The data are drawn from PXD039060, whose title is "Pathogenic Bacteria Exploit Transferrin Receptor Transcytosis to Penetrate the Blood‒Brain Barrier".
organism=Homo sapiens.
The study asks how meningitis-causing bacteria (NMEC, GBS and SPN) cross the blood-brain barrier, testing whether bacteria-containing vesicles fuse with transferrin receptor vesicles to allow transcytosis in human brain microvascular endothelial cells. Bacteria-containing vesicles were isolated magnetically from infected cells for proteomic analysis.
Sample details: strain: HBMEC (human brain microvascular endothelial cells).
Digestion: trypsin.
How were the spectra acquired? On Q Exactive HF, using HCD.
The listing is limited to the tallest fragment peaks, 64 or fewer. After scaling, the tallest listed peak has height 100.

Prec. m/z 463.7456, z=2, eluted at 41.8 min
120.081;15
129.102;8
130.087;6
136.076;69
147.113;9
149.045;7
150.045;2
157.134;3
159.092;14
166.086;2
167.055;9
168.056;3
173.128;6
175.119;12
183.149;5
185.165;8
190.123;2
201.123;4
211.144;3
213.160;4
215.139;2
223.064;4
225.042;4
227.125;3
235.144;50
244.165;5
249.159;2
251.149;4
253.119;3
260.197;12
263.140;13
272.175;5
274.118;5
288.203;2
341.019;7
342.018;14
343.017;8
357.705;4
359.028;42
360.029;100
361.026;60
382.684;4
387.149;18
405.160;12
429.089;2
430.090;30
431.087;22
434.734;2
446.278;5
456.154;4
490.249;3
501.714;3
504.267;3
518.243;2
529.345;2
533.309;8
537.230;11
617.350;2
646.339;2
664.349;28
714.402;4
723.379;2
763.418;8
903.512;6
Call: YVMSWIK (very high, 99%)
Elemental formula: C45H67N9O10S | Precursor error: +3.8 ppm | Backbone bonds with an ion: 6 of 6 | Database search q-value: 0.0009 | Protein match: Methionine aminopeptidase 2 (METAP2, P50579) | Taxon: Homo sapiens | Stretches of unproven order: none
Explained peaks: y_1-H2O = 129.102, y_1-NH3 = 130.087, immonium Y = 136.076, y_1 = 147.113, immonium W = 159.092, a_2 = 235.144, y_2 = 260.197, b_2 = 263.140, internal-MSW-H2O = 387.149, internal-MSW = 405.160, y_3 = 446.278, internal-MSWI = 518.243, y_4 = 533.309, y_5-H2O = 646.339, y_5 = 664.349, y_6 = 763.418